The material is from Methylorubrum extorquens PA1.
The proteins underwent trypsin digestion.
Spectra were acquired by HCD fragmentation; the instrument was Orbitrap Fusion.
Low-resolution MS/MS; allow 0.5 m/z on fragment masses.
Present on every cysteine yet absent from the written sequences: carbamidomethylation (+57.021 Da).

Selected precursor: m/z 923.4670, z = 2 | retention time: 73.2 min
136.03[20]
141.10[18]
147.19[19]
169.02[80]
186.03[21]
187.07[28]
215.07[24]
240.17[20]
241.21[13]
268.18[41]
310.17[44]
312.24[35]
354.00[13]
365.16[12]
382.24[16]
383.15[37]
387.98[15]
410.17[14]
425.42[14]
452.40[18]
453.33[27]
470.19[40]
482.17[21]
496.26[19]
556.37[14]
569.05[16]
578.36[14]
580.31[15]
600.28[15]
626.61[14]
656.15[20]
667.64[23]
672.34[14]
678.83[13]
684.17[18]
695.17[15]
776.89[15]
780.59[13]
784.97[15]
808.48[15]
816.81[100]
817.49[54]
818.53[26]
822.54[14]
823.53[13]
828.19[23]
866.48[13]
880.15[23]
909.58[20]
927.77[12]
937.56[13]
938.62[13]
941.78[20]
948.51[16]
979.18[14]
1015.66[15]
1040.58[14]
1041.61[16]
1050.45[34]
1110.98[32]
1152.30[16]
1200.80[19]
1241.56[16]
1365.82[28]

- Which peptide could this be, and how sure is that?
  DVPAVNAEIDGQDLVYK [0.99]

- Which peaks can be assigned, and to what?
    136.03 Imm-Y
  147.19 y1
  187.07 a2
  215.07 b2
  310.17 y2
  312.24 b3
  365.16 b4-H2O
  383.15 b4
  482.17 b5
  578.36 b6-H2O
  816.81 y15^2
  822.54 y7
  909.58 b9
  937.56 y8
  1050.45 y9

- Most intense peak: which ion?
  The peak at m/z 816.81 belongs to y15^2, i.e. the last 15 residues (PAVNAEIDGQDLVYK), charge 2+.

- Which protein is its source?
  Dihydrolipoyllysine-residue succinyltransferase component of 2-oxoglutarate dehydrogenase complex (odhB, A0AAX3WJI1), residues 285 to 301 (not unique: other genes encoding it, 2).

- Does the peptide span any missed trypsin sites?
  Zero missed sites.